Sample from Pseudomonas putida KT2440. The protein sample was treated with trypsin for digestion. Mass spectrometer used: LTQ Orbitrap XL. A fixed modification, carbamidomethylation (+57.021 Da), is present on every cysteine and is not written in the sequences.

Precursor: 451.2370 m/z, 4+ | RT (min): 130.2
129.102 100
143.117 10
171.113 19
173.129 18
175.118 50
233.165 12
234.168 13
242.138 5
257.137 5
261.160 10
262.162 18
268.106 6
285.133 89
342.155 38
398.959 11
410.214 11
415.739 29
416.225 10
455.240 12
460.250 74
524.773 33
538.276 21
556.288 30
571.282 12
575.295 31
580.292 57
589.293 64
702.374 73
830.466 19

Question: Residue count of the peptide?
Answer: The peptide has 16 residues.

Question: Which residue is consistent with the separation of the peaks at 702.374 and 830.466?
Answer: The spacing comes out at 128.092. That corresponds to lysine (K), residue mass 128.095.

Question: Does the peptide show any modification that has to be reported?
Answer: No, nothing to report.

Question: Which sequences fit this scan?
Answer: {"FHGLTPTSMKLEGLDR": "99%"}

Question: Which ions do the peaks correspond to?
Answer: GL-CO internal = 143.117 | GL internal = 171.113 | y1 = 175.118 | a2 = 257.137 | b2 = 285.133 | b3 = 342.155 | y7^2 = 415.739 | y11^3 = 416.225 | b4 = 455.240 | y4 = 460.250 | y9^2 = 524.773 | b5-H2O = 538.276 | b5 = 556.288 | y5-H2O = 571.282 | y10^2 = 575.295 | y5 = 589.293 | y6 = 702.374 | y7 = 830.466

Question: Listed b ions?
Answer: b2, b3, b4 and b5.